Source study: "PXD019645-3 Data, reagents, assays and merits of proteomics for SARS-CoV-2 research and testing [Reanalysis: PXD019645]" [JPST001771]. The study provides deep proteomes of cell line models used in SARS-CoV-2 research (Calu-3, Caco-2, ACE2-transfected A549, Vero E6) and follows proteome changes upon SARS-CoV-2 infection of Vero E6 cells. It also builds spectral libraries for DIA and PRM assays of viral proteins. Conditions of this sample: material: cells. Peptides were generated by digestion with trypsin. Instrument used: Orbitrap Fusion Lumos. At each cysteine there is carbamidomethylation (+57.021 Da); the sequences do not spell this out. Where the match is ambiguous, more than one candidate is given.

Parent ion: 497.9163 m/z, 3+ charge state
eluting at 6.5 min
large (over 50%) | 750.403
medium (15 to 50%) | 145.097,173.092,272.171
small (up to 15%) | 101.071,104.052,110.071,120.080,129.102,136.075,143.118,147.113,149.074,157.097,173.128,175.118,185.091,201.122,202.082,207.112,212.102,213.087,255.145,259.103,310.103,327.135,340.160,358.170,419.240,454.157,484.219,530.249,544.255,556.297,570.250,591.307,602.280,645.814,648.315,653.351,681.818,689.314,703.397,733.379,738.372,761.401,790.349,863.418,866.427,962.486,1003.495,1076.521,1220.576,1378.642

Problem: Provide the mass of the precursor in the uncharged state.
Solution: Take the m/z, subtract 1.00728, multiply what remains by 3, and you get 1490.727 Da.

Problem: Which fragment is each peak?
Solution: imm. H 110.071; imm. F 120.080; VG-28 internal 129.102; a2 145.097; VG internal 157.097; b2 173.092; y1 175.118; PD-28 internal 185.091; SN internal 202.082; NP internal 212.102; PD internal 213.087; y2-17 255.145; GSN internal 259.103; y2 272.171; VGSN internal 358.170; y3 419.240; y4 556.297; b12-17^2+ 602.280; y5 653.351; y6-17 733.379; y6 750.403; y8 962.486; y9 1076.521; b12 1220.576

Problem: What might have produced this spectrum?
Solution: {"TAVGSNPDPPHFPR": "99%"}

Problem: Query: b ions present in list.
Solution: b2 and b12.